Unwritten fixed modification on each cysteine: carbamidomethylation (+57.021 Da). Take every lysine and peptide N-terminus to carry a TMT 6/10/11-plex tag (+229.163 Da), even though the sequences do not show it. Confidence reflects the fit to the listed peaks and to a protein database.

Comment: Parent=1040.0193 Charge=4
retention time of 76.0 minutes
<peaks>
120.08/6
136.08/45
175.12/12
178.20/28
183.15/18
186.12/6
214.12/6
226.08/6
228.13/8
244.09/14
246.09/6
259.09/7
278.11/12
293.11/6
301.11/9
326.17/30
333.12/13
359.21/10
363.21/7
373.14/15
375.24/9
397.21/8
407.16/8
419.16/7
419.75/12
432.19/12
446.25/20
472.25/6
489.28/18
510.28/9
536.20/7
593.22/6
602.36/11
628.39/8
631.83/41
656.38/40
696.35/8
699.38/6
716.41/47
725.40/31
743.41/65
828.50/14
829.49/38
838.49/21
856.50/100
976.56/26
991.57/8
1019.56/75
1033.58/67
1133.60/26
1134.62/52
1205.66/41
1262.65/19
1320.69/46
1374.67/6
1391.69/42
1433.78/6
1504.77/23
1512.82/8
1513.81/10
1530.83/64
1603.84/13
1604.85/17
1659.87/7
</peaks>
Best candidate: ESPLSLYNEELVSMNVQGDYEPIDATGFININSLR
Reliability: 0.99
Modifications: only the fixed ones
Chemical formula: C180[13C]4H287N44[15N]O62S
Matched intensity: 90%
Backbone bonds with an ion: 25 of 34
Protein's organism: Mus musculus
Precursor neutral mass: 4156.048 Da
Stretches of unproven order: P3-L4, S13-Y20, S33-L34
Annotated peaks: 120.08 is immonium F; 136.08 is immonium Y; 175.12 is y1; 186.12 is int NV-CO; 214.12 is int NV; 226.08 is int NE-H2O; 228.13 is int VQ; 244.09 is int NE; 246.09 is int MN; 259.09 is int EE; 278.11 is int YN; 293.11 is int YE; 301.11 is int QGD; 326.17 is int PID; 333.12 is int SMN; 359.21 is b1; 373.14 is int NEE; 375.24 is y3; 397.21 is int PIDA; 407.16 is int YNE; 432.19 is int VSMN; 446.25 is b2; 472.25 is y4-NH3; 489.28 is y4; 536.20 is int YNEE; 602.36 is y5; 628.39 is a4; 656.38 is b4; 699.38 is y6-NH3; 716.41 is y6; 725.40 is b5-H2O; 743.41 is b5; 828.50 is a6; 829.49 is y7; 838.49 is b6-H2O; 856.50 is b6; 976.56 is y8; 991.57 is a7; 1019.56 is b7; 1033.58 is y9; 1133.60 is b8; 1134.62 is y10; 1205.66 is y11; 1262.65 is b9; 1320.69 is y12; 1374.67 is b10-NH3; 1391.69 is b10; 1433.78 is y13; 1504.77 is b11; 1512.82 is y14-H2O; 1513.81 is y14-NH3; 1530.83 is y14; 1603.84 is b12; 1604.85 is b12 isotope; 1659.87 is y15

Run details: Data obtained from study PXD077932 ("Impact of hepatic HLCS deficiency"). The sample comes from Mus musculus. Liver lysed in 8 M urea/TEAB, digested with LysC and trypsin, TMT 10-plex labelled, basic pH reverse-phase fractionation into 24 fractions, each run 2 h on Easy nLC 1200 with Orbitrap Fusion Lumos, HCD MS2. Conditions of this sample: run type: fraction series; material: liver; genotype: Hlcs floxed; time: 24 h fasted; tmt mix: eGFP-injected control and iCre-injected Hlcs liver knockout; fraction: 2. Protease for the digest: trypsin. MS2 spectra: HCD, acquired on Orbitrap Fusion Lumos.